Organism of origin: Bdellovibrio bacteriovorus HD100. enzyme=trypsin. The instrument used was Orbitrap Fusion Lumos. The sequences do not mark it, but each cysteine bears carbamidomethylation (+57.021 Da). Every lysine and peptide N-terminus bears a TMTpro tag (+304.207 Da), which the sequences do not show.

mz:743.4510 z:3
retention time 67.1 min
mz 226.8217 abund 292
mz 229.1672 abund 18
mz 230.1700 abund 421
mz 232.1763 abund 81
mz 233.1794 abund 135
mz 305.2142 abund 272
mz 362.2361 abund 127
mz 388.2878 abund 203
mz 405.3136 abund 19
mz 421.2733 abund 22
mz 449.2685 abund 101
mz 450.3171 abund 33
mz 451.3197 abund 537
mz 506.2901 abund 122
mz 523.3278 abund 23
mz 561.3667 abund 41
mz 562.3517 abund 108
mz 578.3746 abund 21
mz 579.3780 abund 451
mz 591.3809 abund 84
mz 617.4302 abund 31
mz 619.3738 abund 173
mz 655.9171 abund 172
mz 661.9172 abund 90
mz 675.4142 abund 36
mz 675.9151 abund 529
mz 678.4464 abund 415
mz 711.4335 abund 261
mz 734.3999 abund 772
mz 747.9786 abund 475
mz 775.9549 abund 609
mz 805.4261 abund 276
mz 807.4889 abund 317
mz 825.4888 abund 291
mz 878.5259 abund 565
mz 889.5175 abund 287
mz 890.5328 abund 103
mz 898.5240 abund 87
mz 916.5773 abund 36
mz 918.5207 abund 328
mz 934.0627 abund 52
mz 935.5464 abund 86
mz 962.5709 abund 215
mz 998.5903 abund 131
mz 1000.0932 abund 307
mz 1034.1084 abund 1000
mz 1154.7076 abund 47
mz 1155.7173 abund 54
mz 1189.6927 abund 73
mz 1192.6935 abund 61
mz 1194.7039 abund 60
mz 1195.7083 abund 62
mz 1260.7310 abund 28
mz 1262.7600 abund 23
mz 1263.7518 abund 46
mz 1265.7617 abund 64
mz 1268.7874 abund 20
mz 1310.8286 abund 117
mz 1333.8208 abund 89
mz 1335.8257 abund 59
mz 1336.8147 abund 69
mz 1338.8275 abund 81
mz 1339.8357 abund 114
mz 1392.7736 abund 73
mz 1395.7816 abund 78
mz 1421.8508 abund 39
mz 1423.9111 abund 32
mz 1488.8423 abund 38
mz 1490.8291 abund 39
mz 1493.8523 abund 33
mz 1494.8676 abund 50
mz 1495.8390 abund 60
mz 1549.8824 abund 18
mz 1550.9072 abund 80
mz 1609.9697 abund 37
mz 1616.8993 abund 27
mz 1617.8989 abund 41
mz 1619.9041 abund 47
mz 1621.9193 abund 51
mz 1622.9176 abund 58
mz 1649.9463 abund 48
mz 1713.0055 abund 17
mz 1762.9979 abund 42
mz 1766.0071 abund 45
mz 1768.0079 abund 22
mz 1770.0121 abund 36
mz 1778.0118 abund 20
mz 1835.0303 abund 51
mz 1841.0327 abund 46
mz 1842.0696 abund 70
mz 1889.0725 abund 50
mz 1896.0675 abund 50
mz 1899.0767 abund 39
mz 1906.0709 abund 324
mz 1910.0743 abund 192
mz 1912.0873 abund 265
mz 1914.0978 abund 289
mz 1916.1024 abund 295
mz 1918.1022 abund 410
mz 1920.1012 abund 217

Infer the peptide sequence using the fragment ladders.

With a charge of 3+, the precursor at m/z 743.4510 amounts to 2227.331 Da as a neutral molecule.

Series: y; read from: C-terminus; start: water plus a proton (19.018):
y1 451.3197: +432.3019 = K(+304.21)
y2 579.3780: +128.0583 = Q
y3 678.4464: +99.0684 = V
y4 807.4889: +129.0425 = E
y5 878.5259: +71.0370 = A
y6 1310.8286: +432.3027 = K(+304.21)
y7 1423.9111: +113.0825 = L/I
y9 1609.9697: +186.0586 = maybe A + D, or E + G; order not shown
What is left from the last y ion to MH+: 618.37 = a gap of unknown composition

Take a proton (1.007) as the start and read the b series from the N-terminus:
b1 362.2361: +361.2288 = G with the terminal +304.21
b2 449.2685: +87.0324 = S
b3 506.2901: +57.0216 = G
b4 619.3738: +113.0837 = L/I
b5 734.3999: +115.0261 = D
b7 918.5207: +184.1208 = maybe A + L/I; order not shown
b9 1421.8508: +503.3301 = maybe A + K(+304.21); order not shown
b10 1550.9072: +129.0564 = E
From the final b ion to the whole peptide (MH+ minus water): 659.42 = a gap of unknown composition

The complement of y 1423.9111 lies 71.03 from b 734.3999: A

Result: GSGIDALKAEVQK, 2227.336 Da (calculated). These steps cannot tell L from I.

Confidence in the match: very high, 99%
Fragment ions: 305.2142 [cleaved tag] | 362.2361 [b1] | 421.2733 [a2] | 449.2685 [b2] | 451.3197 [y1] | 506.2901 [b3] | 561.3667 [y2-H2O] | 562.3517 [y2-NH3] | 579.3780 [y2] | 591.3809 [a4] | 617.4302 [ALK internal] | 619.3738 [b4] | 655.9171 [y6²⁺] | 675.9151 [b8²⁺] | 678.4464 [y3] | 711.4335 [b9²⁺] | 734.3999 [b5] | 747.9786 [y8²⁺] | 775.9549 [b10²⁺] | 807.4889 [y4] | 825.4888 [b11²⁺] | 878.5259 [y5] | 889.5175 [b12²⁺] | 918.5207 [b7] | 934.0627 [y12²⁺] | 1310.8286 [y6] | 1421.8508 [b9] | 1423.9111 [y7] | 1550.9072 [b10] | 1609.9697 [y9]